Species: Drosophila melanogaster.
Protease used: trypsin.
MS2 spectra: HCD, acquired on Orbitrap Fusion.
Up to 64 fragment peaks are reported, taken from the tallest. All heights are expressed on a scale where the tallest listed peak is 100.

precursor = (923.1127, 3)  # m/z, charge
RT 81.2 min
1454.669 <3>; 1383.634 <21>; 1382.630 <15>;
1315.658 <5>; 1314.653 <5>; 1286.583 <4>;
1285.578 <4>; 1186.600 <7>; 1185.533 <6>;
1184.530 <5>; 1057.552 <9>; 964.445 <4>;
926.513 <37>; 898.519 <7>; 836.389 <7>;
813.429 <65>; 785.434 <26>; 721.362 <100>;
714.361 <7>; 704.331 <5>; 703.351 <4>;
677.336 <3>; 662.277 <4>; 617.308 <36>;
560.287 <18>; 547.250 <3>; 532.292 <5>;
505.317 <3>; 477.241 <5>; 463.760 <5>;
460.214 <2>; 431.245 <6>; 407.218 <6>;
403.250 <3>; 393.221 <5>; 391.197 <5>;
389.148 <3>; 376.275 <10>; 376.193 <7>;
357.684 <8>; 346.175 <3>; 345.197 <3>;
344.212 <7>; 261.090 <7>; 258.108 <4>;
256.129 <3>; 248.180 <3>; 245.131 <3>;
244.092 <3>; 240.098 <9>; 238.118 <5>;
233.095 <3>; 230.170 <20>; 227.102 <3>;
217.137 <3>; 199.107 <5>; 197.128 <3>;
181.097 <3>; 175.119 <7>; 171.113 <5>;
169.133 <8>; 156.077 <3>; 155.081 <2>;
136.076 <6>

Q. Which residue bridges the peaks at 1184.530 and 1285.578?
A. Gap of 101.048 observed, consistent with residue mass 101.048 for threonine (T).

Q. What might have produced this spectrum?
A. [TMT6plex]-NSEGPVLMEQAPTGYQDPFTGGSR
P(correct): 99%
Close rivals: none

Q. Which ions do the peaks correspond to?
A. y1 175.119; y4 376.193; y5 477.241; y7 721.362; y8 836.389; y9 964.445; y11 1184.530; y12 1285.578; y13 1382.630; b1 344.212; b2 431.245; b3 560.287; b4 617.308; b5 714.361; b6 813.429; b7 926.513; b8 1057.552; b9 1186.600; b10 1314.653; y5-NH3 460.214; y7-H2O 703.351; y7-NH3 704.331; a2 403.250; a3 532.292; a6 785.434; a7 898.519; internal-GP 155.081; internal-PV-CO 169.133; internal-PT-CO 171.113; internal-PT-H2O 181.097; internal-PV 197.128; internal-PT 199.107; internal-LM-CO 217.137; internal-ME-CO 233.095; internal-PTG-H2O 238.118; internal-EQ-H2O 240.098; internal-QD 244.092; internal-LM 245.131; internal-PTG 256.129; internal-EQ 258.108; internal-ME 261.090; internal-PFT 346.175; internal-MEQ 389.148; internal-PTGYQ 547.250; internal-PTGYQD 662.277; imm. Y 136.076; tag ion 230.170; y11 isotope 1185.533; y12 isotope 1286.583; b10 isotope 1315.658; y13 isotope 1383.634